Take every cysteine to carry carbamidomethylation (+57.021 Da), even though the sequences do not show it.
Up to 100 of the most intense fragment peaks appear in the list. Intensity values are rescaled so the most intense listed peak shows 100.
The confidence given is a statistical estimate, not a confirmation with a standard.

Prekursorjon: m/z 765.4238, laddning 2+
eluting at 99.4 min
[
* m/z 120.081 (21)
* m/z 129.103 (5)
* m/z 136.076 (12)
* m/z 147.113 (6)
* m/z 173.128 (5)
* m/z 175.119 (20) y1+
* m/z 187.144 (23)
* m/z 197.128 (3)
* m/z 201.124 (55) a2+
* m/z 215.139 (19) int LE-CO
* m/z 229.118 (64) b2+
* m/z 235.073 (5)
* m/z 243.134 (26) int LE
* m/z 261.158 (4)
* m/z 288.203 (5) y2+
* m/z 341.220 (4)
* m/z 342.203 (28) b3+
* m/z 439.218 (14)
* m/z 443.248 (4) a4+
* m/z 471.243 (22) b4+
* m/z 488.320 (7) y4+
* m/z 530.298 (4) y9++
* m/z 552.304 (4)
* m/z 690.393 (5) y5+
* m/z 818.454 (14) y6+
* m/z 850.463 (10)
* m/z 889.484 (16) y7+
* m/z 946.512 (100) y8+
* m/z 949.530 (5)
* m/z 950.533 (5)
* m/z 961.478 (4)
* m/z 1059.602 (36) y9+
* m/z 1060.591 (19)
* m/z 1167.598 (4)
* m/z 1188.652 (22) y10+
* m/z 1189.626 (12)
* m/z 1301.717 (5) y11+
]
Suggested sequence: DILEIGAQW(ox)SILR
Confidence: 0.90
Modified residues: oxidation on W9
Monoisotopic mass: 1528.8249 Da
Share of listed intensity explained: 73%
Bond coverage: 10 of 12
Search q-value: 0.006
Protein: 26S proteasome non-ATPase regulatory subunit 8 (PSMD8, P48556)

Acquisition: Origin (species): Homo sapiens. Conditions of this sample: strain: HCT116; material: cells; genotype: PSMD6-EGFP-3xFLAG knock-in (homozygous); treatment: formaldehyde cross-linking 0.2%; extract: anti-FLAG pull-down, FLAG peptide elution. Digestion: trypsin. Acquisition: HCD on Q Exactive.